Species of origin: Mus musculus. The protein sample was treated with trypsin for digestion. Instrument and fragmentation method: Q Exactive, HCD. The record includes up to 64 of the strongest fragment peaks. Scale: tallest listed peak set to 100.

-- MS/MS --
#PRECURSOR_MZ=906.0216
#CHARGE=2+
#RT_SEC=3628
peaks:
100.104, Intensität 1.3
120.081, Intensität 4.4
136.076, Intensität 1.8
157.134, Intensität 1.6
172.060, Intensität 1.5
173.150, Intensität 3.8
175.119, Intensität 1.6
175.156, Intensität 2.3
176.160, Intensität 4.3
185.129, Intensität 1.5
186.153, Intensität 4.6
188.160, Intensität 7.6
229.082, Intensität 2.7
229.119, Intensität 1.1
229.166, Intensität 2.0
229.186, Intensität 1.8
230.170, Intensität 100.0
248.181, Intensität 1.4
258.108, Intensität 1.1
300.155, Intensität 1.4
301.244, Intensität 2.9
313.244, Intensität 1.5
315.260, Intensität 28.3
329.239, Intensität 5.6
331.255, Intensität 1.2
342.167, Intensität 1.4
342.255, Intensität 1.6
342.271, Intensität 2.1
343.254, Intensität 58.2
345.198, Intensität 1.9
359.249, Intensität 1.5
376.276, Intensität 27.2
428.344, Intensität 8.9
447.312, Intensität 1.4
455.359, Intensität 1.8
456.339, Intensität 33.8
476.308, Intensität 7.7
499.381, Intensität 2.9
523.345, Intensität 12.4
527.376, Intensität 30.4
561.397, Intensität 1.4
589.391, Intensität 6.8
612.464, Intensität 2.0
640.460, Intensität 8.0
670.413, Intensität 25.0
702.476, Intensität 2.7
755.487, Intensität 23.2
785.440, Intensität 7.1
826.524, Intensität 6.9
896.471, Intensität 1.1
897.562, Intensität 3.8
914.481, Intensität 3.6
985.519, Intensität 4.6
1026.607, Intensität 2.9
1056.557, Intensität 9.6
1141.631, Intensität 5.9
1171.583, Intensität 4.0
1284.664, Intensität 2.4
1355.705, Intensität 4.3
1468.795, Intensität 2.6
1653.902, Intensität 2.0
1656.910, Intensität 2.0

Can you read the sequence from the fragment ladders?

The precursor's neutral mass is 1810.029 Da, given m/z 906.0216 and charge 2+.

With water plus a proton (19.018) as the starting point, the y ladder from the C-terminus reads:
y1 376.276: +357.258 = K(+229.16)
y2 523.345: +147.069 = F
y3 670.413: +147.068 = F
y4 785.440: +115.027 = D
y5 914.481: +129.041 = E
y6 985.519: +71.038 = A
y7 1056.557: +71.038 = A
y8 1171.583: +115.026 = D
y9 1284.664: +113.081 = L/I
y10 1355.705: +71.041 = A
y11 1468.795: +113.090 = L/I
The whole peptide (MH+) lies 342.24 above the last y ion, matching L/I with the terminal +229.16

b series read N-terminus first; origin at a proton (1.007):
b1 343.254: +342.247 = L/I with the terminal +229.16
b2 456.339: +113.085 = L/I
b3 527.376: +71.037 = A
b4 640.460: +113.084 = L/I
b5 755.487: +115.027 = D
b6 826.524: +71.037 = A
b7 897.562: +71.038 = A
b8 1026.607: +129.045 = E
b9 1141.631: +115.024 = D
Going from the last b ion to the whole peptide (MH+ minus water): 651.39 = an unassigned stretch

The matching peptide is (+229.16)-LIALDAAEDFFK(+229.16); 1810.028 Da is its calculated mass. The steps do not tell L from I, so the letters chosen there are not shown by the ladders.

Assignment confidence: firm, 99%
Peak assignments: {"120.081": "imm(F)", "157.134": "int(IA-CO)", "185.129": "int(IA)", "229.119": "int(LD)", "230.170": "whole tag", "258.108": "int(DAA)", "300.155": "int(ALD)", "315.260": "a1", "343.254": "b1", "359.249": "y1-NH3", "376.276": "y1", "428.344": "a2", "456.339": "b2", "499.381": "a3", "523.345": "y2", "527.376": "b3", "612.464": "a4", "640.460": "b4", "670.413": "y3", "755.487": "b5", "785.440": "y4", "826.524": "b6", "896.471": "y5-H2O", "897.562": "b7", "914.481": "y5", "985.519": "y6", "1026.607": "b8", "1056.557": "y7", "1141.631": "b9", "1171.583": "y8", "1284.664": "y9", "1355.705": "y10", "1468.795": "y11"}